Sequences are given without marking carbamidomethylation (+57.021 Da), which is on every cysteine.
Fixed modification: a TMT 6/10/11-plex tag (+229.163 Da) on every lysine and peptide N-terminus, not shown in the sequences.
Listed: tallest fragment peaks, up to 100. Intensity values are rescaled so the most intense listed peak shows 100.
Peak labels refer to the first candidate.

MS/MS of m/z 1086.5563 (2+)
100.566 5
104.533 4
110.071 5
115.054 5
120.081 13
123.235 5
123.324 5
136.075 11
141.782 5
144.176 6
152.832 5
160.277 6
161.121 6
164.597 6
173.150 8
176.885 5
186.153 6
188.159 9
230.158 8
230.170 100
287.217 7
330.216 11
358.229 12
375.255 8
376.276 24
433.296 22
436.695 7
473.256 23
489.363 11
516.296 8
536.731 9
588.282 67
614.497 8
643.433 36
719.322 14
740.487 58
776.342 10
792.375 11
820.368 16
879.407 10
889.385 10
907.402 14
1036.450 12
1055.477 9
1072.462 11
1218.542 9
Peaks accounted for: 230.170 (intact tag), 588.282 (b3), 740.487 (y5), 643.433 (y4), 376.276 (y1), 473.256 (b2), 433.296 (y2), 820.368 (b5), 719.322 (b4), 907.402 (b6), 120.081 (immonium F), 358.229 (b1), 136.075 (immonium Y), 792.375 (a5), 889.385 (b6-H2O), 879.407 (a6)
Suggested sequence: QDDMTSFYNTPPLGK
Confidence: 99%
Mods: only the fixed ones | Precursor mass error: +0.3 ppm | Matched intensity: 67% | Cleavages seen: 10 of 14 | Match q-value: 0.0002 | Species: Homo sapiens | Order taken from the database: F7-T10, P12-L13

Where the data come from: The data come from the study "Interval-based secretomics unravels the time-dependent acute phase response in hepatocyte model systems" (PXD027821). This one is from Homo sapiens. The study measures time-resolved protein secretion of the hepatocyte cell lines HepG2 and HepaRG after acute-phase stimulation with IL1b or IL6, using short serum-free collection windows over several days. It also tests ADAM and matrix metalloprotease inhibitors, such as TAPI-0, for their effect on cell surface shedding. Samples were multiplexed with TMT labels. The sample: material: secretome (cell culture supernatant). The digest was prepared with trypsin. These spectra were measured on Q Exactive.